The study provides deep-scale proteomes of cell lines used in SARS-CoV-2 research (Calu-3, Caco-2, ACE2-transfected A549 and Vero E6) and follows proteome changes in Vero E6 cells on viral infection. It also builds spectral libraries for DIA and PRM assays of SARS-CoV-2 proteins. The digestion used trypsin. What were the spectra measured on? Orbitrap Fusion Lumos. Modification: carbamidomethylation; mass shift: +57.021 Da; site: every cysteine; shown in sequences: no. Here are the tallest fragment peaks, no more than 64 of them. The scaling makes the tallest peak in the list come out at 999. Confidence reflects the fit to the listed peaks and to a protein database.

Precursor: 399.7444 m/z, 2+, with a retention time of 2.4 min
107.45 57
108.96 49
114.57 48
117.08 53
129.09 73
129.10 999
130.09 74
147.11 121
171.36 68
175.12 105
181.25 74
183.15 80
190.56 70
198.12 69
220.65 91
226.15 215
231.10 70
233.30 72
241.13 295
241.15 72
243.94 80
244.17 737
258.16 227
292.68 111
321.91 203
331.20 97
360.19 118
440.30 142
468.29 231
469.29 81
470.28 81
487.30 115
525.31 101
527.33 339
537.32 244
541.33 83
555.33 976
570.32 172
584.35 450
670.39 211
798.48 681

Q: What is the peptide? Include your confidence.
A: TRPISPK (95%)

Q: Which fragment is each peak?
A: y1-18 = 129.10 | y1-17 = 130.09 | y1 = 147.11 | y2-18 = 226.15 | b2-17 = 241.13 | y2 = 244.17 | b2 = 258.16 | y3 = 331.20 | a4 = 440.30 | b4 = 468.29 | a5 = 527.33 | b5-18 = 537.32 | b5 = 555.33 | prec = 798.48

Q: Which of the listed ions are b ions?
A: b2, b4 and b5.

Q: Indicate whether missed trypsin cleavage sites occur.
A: Count: 0.

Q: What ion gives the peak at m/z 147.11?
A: The ion y1 accounts for m/z 147.11: the last residue (K), charge 1+.